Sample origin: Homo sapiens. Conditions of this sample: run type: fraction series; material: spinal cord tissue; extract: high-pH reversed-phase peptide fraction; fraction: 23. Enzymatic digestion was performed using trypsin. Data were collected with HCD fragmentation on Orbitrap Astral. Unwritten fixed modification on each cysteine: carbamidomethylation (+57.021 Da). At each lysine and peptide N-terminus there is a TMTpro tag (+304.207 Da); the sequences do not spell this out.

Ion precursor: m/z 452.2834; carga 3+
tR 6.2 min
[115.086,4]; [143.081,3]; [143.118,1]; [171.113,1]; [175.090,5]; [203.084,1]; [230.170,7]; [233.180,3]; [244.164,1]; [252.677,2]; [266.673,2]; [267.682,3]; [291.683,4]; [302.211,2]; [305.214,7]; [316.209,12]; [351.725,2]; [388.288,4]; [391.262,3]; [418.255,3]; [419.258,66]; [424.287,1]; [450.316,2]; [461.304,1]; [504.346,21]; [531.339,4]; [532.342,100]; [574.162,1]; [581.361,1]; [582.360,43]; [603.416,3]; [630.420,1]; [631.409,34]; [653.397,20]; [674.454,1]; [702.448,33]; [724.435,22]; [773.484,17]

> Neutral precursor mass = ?
1353.828 Da, obtained as 3 × (m/z − 1.00728).

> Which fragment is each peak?
115.086 = int. AA-CO | 143.081 = int. AA | 143.118 = int. VA-CO | 171.113 = int. VA | 175.090 = int. AM-CO | 203.084 = int. AM | 291.683 = y2²⁺ | 305.214 = tag ion | 391.262 = a1 | 419.258 = b1 | 504.346 = a2 | 532.342 = b2 | 582.360 = y2 | 603.416 = a3 | 631.409 = b3 | 653.397 = y3 | 674.454 = a4 | 702.448 = b4 | 724.435 = y4 | 773.484 = b5

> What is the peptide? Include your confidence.
NIVAAMK
Posterior probability: 98%